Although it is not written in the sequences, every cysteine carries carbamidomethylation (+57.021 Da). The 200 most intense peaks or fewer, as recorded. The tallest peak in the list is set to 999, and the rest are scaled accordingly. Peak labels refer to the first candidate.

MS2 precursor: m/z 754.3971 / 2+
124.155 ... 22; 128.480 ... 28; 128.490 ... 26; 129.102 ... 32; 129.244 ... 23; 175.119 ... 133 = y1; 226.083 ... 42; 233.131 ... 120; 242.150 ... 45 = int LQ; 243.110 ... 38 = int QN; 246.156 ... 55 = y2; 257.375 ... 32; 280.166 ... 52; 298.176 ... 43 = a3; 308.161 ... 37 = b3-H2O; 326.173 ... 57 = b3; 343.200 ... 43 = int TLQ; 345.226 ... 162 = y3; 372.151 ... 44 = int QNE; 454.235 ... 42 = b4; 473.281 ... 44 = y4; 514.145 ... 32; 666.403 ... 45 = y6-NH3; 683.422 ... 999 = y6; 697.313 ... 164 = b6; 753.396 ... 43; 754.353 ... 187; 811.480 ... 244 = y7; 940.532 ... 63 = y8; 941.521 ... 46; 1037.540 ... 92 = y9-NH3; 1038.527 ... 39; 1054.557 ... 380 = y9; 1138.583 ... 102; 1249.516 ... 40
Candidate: (pyro)-QTLQNEQPLQVAR, confident
Theoretical neutral mass: 1506.7791 Da; Intensity explained: 76%; Bonds covered: 9 of 12; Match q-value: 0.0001; Neutral mass: 1506.780 Da; Residues the ladder does not order: Q1-L3, P8-L9

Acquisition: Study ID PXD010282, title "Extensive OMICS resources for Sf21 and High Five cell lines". Organisms in this study: Spodoptera frugiperda and Trichoplusia ni. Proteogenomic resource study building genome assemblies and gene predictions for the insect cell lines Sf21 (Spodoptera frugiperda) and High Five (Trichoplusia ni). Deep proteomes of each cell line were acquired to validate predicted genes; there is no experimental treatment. Sample details: strain: High Five; material: cells; extract: tryptic peptides, high pH reversed-phase prefractionated; method: MaxQuant Andromeda peak list, HCD FTMS. Enzymatic digestion was performed using trypsin. The software merged each recognised isotope cluster into one peak at charge 1.